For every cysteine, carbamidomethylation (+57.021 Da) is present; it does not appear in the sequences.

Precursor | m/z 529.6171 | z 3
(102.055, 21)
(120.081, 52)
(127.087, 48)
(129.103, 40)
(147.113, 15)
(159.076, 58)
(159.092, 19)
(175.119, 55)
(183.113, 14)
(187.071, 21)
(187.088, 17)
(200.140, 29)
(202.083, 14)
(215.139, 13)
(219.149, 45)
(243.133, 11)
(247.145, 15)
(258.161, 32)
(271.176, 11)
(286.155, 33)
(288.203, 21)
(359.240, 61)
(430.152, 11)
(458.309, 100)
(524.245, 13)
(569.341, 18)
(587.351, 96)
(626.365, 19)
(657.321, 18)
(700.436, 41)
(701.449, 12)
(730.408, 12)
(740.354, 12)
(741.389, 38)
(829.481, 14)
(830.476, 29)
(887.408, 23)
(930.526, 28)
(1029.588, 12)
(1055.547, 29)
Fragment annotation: 175.119 (y1); 288.203 (y2); 359.240 (y3); 458.309 (y4); 587.351 (y5); 700.436 (y6); 829.481 (y7); 930.526 (y8); 1029.588 (y9); 187.071 (b2); 430.152 (b4); 657.321 (b6); 887.408 (b8); 271.176 (y2-NH3); 569.341 (y5-H2O); 740.354 (b7-H2O); 159.076 (a2); 215.139 (internal EL-CO); 243.133 (internal EL); 102.055 (immonium E)
Call: DAQDKVTELEVALR
Match confidence: 0.99
Calculated monoisotopic mass: 1585.8312 Da; Mass error: -1.1 ppm; Explained intensity: 55%; Bond coverage: 11 of 13; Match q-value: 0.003; Taxon: Equus caballus; Observed mass: 1585.829 Da; Order not shown by the fragments: D1-A2, Q3-D4

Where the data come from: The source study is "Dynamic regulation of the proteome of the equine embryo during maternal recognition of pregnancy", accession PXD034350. The sample comes from Equus caballus. Embryo samples concentrated on 10K Amicon filters, short SDS-PAGE, in-gel reduction, alkylation, LysC and trypsin digestion; nano-LC on a 50 cm C18 EasySpray column coupled to a Q Exactive HF-X, data-dependent acquisition, MaxQuant analysis. Experimental condition: material: embryo (conceptus). enzyme=trypsin. The peptide ions were fragmented by HCD.